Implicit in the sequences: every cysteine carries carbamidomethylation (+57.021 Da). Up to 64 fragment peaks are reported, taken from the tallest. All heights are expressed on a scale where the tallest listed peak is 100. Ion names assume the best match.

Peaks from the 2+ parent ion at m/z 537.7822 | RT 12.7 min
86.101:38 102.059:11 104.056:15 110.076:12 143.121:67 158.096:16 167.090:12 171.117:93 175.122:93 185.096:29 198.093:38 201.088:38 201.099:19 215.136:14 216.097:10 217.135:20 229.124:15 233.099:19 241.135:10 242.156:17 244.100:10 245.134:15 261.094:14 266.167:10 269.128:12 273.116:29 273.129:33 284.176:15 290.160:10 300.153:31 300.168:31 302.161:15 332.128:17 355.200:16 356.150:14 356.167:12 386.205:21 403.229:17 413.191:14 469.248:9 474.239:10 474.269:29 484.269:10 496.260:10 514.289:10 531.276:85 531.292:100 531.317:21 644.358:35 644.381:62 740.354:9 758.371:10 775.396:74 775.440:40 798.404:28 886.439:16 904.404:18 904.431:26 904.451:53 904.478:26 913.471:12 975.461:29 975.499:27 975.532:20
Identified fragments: y1 at 175.122, y3 at 403.229, y4 at 474.269, y5 at 531.292, y6 at 644.381, y7 at 775.396, y8 at 904.451, y9 at 975.499, b2 at 171.117, b3 at 300.153, y1-NH3 at 158.096, y2-NH3 at 273.116, y3-NH3 at 386.205, y7-NH3 at 758.371, y8-H2O at 886.439, b4-H2O at 413.191, a2 at 143.121, internal AE at 201.088, internal ML-CO at 217.135, internal ID at 229.124, internal EM-CO at 233.099, internal LGA at 242.156, internal ML at 245.134, internal EM at 261.094, internal AEM at 332.128, imm(E) at 102.059, imm(M) at 104.056
Likeliest peptide: VAEMLGAIDR - 99%
Bond coverage: 8 of 9; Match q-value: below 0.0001

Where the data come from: Sample details: organism: Helicobacter pylori. Peptides were generated by digestion with trypsin.